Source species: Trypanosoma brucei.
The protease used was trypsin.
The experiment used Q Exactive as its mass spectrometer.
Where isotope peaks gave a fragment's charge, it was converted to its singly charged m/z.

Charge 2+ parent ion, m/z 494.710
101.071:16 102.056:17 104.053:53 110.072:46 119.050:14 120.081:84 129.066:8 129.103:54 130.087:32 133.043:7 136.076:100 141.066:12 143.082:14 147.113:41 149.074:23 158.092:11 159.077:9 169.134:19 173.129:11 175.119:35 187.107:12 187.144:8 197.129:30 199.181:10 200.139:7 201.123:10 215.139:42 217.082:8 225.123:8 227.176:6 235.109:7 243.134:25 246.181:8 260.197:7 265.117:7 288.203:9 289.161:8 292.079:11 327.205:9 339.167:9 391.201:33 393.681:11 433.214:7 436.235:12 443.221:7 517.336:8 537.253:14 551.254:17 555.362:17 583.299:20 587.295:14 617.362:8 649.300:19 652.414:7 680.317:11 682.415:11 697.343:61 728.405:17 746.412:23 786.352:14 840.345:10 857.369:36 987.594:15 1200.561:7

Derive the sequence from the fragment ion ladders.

Precursor m/z 494.710 at 2+ works out to 987.405 Da neutral mass.

y ions, from the C-terminus, starting at water plus a proton (19.018):
y1 175.119: +156.101 = R
y2 289.161: +114.042 = N
y3 436.235: +147.074 = F
y4 583.299: +147.064 = F
y5 697.343: +114.044 = N
y6 857.369: +160.026 = C(+57.02)
Delta mass, final y ion to intact peptide (MH+): 131.04 = M

Calculated mass 987.405 Da; matched peptide MC(+57.02)NFFNR.

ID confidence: confident
Labelled peaks:
- y1, 175.119
- y2, 289.161
- y3, 436.235
- y4, 583.299
- y5, 697.343
- y6, 857.369
- b2, 292.079
- y1-NH3, 158.092
- y5-NH3, 680.317
- y6-NH3, 840.345
- Imm-M, 104.053
- Imm-F, 120.081
- Imm-C(cam), 133.043